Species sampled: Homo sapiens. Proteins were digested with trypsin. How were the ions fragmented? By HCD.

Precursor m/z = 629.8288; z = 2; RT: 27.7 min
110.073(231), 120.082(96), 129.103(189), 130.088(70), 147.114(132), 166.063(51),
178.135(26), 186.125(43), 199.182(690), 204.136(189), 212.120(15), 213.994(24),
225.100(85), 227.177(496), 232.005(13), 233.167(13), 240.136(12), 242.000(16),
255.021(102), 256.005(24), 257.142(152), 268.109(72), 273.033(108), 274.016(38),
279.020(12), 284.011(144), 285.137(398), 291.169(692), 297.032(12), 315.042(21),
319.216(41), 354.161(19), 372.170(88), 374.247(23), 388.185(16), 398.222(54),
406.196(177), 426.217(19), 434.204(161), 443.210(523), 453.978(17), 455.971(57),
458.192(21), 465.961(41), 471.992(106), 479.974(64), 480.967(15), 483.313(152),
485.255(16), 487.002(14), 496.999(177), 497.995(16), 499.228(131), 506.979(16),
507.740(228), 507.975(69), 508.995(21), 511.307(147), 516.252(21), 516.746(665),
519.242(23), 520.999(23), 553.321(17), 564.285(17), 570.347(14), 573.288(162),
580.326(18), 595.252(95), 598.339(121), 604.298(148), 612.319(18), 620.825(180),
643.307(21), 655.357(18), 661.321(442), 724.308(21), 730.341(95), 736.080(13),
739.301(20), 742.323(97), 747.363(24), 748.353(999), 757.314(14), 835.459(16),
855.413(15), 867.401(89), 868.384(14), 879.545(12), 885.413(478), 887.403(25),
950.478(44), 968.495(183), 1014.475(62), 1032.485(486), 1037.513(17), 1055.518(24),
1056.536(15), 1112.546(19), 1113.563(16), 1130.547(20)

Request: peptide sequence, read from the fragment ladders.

The precursor at m/z 629.8288 with charge 2+ has a neutral mass of 1257.643 Da.

y series from the C-terminal end, starting value H2O + H+ (19.018):
y1 147.114: +128.096 = K
y2 204.136: +57.022 = G
y3 291.169: +87.033 = S
y4 406.196: +115.027 = maybe D
y6 604.298: +198.102 = tentatively P + T, order unknown
y7 661.321: +57.023 = G
y8 748.353: +87.032 = S
y9 885.413: +137.060 = H
y10 1032.485: +147.072 = F
Spacing between the final y ion and MH+: 226.17 = maybe L/I + L/I

Series: b; read from: N-terminus; start: a proton (1.007):
b2 227.177: +226.170 = maybe L/I + L/I
b3 374.247: +147.070 = F
b4 511.307: +137.060 = H
b5 598.339: +87.032 = S
b6 655.357: +57.018 = G
b(n) 968.495: +313.138 = a gap, not read here
b(n) 1055.518: +87.023 = S
b(n) 1112.546: +57.028 = G
What is left from the last b ion to MH+ less water: 128.09 = K

The steps fix (226.170 Da)FHSG(198.102 Da)(115.027 Da)SGK, where a mass stands for residues that they leave open.

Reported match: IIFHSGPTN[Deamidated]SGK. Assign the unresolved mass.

Gap 226.170 -> II (226.168)
Gap 198.102 -> PT (198.100)
Gap 115.027 -> N[Deamidated] (115.027)
Total: 1257.635 Da calculated, 1257.643 Da from the precursor.

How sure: 99%
Peak labels:
110.073: imm. H
120.082: imm. F
129.103: y1-H2O
130.088: y1-NH3
147.114: y1
186.125: y2-H2O
199.182: a2
204.136: y2
225.100: internal-HS
227.177: b2
257.142: internal-FH-CO
285.137: internal-FH
291.169: y3
354.161: internal-FHS-H2O
372.170: internal-FHS
374.247: b3
388.185: y4-H2O
398.222: internal-IFH
406.196: y4
434.204: y9-H2O 2+
443.210: y9 2+
458.192: internal-PTN[Deamidated]SG
483.313: a4
485.255: internal-IFHS
507.740: y10-H2O 2+
511.307: b4
516.746: y10 2+
564.285: y11-H2O 2+
570.347: a5
573.288: y11 2+
580.326: b5-H2O
598.339: b5
604.298: y6
620.825: precursor-H2O 2+
643.307: y7-H2O
655.357: b6
661.321: y7
730.341: y8-H2O
748.353: y8
835.459: b8-H2O
867.401: y9-H2O
868.384: y9-NH3
885.413: y9
950.478: b9-H2O
968.495: b9
1014.475: y10-H2O
1032.485: y10
1037.513: b10-H2O
1055.518: b10
1112.546: b11